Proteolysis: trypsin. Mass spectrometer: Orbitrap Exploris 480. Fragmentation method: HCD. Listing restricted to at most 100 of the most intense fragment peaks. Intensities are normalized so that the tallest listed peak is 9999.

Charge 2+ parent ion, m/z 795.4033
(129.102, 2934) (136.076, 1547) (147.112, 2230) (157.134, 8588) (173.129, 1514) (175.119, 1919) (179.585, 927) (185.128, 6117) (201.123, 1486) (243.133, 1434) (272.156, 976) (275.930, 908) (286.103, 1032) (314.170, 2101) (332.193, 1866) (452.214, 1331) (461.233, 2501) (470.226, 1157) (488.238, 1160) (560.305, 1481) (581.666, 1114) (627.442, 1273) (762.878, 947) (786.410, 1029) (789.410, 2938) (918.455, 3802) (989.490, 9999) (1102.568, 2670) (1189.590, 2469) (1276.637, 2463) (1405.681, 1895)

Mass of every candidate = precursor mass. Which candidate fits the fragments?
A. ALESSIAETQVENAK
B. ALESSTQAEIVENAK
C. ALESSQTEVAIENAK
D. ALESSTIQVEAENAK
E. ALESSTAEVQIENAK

Answer: A
Count of matched b and y ions: 14 for A, 11 for B, 10 for C, 10 for D and 10 for E.

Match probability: 0.99
Assignments:
  129.102 y1-H2O
  147.112 y1
  157.134 a2
  185.128 b2
  201.123 y2-NH3
  243.133 int. LE
  314.170 b3
  332.193 y3
  461.233 y4
  470.226 b5-H2O
  488.238 b5
  560.305 y5
  786.410 precursor-H2O^2
  789.410 y7
  918.455 y8
  989.490 y9
  1102.568 y10
  1189.590 y11
  1276.637 y12
  1405.681 y13